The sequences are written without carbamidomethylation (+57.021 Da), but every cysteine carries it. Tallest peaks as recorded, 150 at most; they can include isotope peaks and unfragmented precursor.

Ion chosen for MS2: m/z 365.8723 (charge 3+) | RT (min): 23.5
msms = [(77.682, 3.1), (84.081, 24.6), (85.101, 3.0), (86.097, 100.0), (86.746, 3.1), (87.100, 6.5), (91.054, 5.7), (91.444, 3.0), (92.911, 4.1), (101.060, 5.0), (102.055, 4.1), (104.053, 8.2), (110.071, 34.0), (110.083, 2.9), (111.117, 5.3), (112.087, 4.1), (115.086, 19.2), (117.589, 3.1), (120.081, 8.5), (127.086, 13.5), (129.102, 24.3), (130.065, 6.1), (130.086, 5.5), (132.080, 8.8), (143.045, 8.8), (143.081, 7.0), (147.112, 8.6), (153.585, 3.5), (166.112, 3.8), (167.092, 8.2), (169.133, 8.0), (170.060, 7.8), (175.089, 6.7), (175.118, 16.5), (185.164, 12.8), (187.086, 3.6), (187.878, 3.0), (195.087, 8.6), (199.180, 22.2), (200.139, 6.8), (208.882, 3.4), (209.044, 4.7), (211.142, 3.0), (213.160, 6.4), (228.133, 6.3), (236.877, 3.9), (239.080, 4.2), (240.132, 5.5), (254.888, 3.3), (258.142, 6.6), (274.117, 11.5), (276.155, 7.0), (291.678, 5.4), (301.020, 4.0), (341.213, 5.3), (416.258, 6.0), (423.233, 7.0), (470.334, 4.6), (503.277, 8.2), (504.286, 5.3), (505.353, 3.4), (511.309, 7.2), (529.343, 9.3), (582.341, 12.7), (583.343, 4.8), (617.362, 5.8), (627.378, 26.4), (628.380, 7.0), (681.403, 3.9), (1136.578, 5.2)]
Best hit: DWLVAAHRK (fairly confident, 95%)
Calculated monoisotopic mass: 1094.5985 Da; Precursor mass error: -3.1 ppm; Share of listed intensity explained: 40%; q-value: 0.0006; Source protein: 2-C-methyl-D-erythritol 4-phosphate cytidylyltransferase (ispD, A0A0K2GGX3); Location: 155-163; Order taken from the database: D1-L3, A6-R8
Peak identities: 147.112 -> y1 | 511.309 -> y4 | 582.341 -> y5 | 291.678 -> y5(2+) | 681.403 -> y6 | 341.213 -> y6(2+) | 129.102 -> y1-18 | 130.086 -> y1-17 | 274.117 -> a2 | 84.081 -> immonium K-17 | 86.097 -> immonium L/I | 110.071 -> immonium H | 112.087 -> immonium R-17 | 87.100 -> immonium L/I 13C | 583.343 -> y5 13C

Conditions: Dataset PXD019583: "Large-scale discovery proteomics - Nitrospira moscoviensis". The sample originates from Nitrospira moscoviensis. Conditions of this sample: run type: fraction series; strain: M-1; genome: NZ_CP011801.1; material: cells; medium: NOB mineral salts medium with nitrite; setting: membrane bioreactor, steady state; extract: soluble protein fraction, high pH reversed-phase fractionated; fraction: high pH fraction 5. The peptides result from digestion with trypsin. The data come from Q Exactive.